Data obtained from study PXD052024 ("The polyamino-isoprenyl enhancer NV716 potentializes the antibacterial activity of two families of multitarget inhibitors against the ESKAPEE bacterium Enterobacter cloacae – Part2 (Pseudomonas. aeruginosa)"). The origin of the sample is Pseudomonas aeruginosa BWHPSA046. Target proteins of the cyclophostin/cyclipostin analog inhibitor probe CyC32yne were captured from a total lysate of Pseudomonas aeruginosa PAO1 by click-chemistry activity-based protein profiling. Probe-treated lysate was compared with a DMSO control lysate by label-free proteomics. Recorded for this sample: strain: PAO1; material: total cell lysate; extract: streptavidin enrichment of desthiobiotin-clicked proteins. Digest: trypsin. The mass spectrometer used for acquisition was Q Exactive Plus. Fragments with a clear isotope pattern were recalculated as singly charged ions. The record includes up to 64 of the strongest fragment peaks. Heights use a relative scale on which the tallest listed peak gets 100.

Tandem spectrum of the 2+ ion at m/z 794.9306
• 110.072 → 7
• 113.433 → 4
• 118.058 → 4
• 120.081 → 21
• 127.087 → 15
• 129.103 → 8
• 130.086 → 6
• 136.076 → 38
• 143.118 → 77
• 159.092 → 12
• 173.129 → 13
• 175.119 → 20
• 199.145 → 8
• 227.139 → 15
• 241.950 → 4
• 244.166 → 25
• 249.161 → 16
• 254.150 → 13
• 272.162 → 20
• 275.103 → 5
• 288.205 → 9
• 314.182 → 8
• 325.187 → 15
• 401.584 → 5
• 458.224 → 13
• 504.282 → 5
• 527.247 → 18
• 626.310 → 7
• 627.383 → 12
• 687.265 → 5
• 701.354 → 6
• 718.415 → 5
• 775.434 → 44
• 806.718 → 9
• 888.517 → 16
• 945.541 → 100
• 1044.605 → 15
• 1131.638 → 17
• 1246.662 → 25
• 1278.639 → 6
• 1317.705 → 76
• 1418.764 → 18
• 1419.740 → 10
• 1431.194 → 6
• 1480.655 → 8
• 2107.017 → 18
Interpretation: (cam)-ITADSVGLGLTSELR (0.80)
Observed mass: 1587.847 Da
Fragment matches: 175.12: y1, 288.21: y2, 504.28: y4, 718.42: y6, 775.43: y7, 888.52: y8, 945.54: y9, 1044.61: y10, 1131.64: y11, 1246.66: y12, 1317.71: y13, 1418.76: y14, 272.16: b2, 458.22: b4, 701.35: b7, 254.15: b2-H2O, 325.19: b3-H2O, 527.25: b5-H2O, 626.31: b6-H2O, 143.12: a1, 244.17: a2